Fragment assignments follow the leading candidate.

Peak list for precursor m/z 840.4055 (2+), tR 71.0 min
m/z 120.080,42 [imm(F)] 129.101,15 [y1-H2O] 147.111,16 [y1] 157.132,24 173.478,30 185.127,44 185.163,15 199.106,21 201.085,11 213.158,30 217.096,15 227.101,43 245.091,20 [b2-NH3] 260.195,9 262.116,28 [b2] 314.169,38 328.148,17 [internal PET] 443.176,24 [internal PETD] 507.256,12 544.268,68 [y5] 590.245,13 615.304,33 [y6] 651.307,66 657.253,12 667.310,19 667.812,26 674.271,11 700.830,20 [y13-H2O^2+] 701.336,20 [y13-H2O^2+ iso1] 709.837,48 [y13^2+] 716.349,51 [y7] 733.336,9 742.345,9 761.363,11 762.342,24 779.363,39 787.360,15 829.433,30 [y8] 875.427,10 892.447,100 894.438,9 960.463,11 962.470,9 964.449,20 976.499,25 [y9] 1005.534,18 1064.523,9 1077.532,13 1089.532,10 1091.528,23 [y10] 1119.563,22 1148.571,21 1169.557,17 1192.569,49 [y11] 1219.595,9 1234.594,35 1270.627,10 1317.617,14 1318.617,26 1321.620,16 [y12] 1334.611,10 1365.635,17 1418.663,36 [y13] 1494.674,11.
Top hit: FNPETDFLTAPNGEK (probable, 90%)
Calculated monoisotopic mass: 1678.7839 Da; Error: +7.5 ppm; Bonds covered: 10 of 14; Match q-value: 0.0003; Residues the ladder does not order: F1-N2, P11-E14
Probable co-eluting peptide: IAEMDNILQGSC[Carbamidomethyl]SLK [z=2] - b2 185.127, y2 260.195, b3 314.169, y4 507.256, y6 651.307, b6 674.271, y7 779.363, b7 787.360, y8 892.447, y9 1005.534, y11 1234.594, y12 1365.635, y13 1494.674

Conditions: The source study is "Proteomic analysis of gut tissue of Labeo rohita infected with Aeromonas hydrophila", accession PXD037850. Species: Labeo rohita. Experimental condition: material: intestine tissue; treatment: vehicle (PBS injection); time: 48 hours post infection. The peptides come from proteins digested with trypsin. Instrument: Orbitrap Fusion; fragmentation: HCD.